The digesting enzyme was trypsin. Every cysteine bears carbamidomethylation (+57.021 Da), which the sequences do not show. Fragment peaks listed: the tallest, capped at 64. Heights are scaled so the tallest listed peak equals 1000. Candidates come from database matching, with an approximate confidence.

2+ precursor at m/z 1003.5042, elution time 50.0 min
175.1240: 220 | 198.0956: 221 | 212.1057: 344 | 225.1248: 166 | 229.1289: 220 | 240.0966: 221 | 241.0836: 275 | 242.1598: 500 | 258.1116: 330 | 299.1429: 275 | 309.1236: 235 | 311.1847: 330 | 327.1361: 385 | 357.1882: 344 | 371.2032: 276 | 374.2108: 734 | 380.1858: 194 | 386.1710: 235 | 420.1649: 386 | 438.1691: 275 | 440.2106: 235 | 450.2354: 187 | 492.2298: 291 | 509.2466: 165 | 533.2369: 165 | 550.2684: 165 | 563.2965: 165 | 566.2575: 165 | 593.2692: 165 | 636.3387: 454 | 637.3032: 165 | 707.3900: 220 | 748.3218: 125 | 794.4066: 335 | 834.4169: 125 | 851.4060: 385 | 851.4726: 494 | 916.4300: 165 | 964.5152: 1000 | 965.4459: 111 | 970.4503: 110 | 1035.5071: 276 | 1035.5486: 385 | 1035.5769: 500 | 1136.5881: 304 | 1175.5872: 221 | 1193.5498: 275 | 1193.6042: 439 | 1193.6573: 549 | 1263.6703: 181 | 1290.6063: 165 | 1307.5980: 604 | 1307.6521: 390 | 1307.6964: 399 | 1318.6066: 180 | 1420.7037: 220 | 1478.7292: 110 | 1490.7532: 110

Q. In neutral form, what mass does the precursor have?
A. In daltons, 2004.994, from (m/z − 1.00728) × 2.

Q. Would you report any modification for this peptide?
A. No, there is none to report.

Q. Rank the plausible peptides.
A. IQEQSLNGTALGSAYVAGAR
Reliability: near certain, 99%

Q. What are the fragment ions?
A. 374.2108: y_4, 636.3387: y_6, 707.3900: y_7, 794.4066: y_8, 851.4060: y_9, 964.5152: y_10, 1035.5486: y_11, 1136.5881: y_12, 1193.6042: y_13, 1307.6521: y_14, 1420.7037: y_15, 229.1289: y_2-NH3, 357.1882: y_4-NH3, 834.4169: y_9-NH3, 1175.5872: y_13-H2O, 1290.6063: y_14-NH3, 1490.7532: y_16-NH3, 225.1248: b_2-NH3